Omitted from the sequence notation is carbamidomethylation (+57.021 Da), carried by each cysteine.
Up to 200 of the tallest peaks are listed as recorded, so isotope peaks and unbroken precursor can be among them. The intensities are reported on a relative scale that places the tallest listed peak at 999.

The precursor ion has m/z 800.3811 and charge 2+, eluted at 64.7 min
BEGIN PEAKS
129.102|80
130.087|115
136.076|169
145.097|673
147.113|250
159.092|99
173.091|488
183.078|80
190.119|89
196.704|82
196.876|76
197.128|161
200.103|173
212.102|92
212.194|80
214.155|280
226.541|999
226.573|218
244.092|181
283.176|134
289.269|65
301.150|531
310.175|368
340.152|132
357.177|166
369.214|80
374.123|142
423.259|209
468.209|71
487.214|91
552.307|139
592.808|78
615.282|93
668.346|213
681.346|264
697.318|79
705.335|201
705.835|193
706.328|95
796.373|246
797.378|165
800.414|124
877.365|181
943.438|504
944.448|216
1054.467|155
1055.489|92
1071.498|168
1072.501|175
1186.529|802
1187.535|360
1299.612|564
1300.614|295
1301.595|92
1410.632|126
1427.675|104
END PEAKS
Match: TAQLDQFDEELYK [99%]
PTMs: none
Chemical formula: C71H106N16O26
Calculated monoisotopic mass: 1598.7464 Da
Share of listed intensity explained: 67%
Bond coverage: 11 of 12
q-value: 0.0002
Order taken from the database: T1-A2
Fragment matches:
* 129.102 = y1-H2O
* 130.087 = y1-NH3
* 136.076 = Imm-Y
* 145.097 = a2
* 147.113 = y1
* 173.091 = b2
* 200.103 = AQ internal
* 244.092 = DQ internal
* 301.150 = b3
* 310.175 = y2
* 357.177 = QLD internal
* 423.259 = y3
* 552.307 = y4
* 681.346 = y5
* 705.335 = y11-H2O^2
* 705.835 = y11-H2O^2+i
* 796.373 = y6
* 797.378 = y6+i
* 943.438 = y7
* 944.448 = y7+i
* 1054.467 = y8-NH3
* 1071.498 = y8
* 1072.501 = y8+i
* 1186.529 = y9
* 1187.535 = y9+i
* 1299.612 = y10
* 1300.614 = y10+i
* 1410.632 = y11-NH3
* 1427.675 = y11

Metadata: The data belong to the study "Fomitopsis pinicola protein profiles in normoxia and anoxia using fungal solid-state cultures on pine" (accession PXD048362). The sample analysed here came from Fomitopsis pinicola. The peptides result from digestion with trypsin. These spectra were measured on Orbitrap Exploris 480.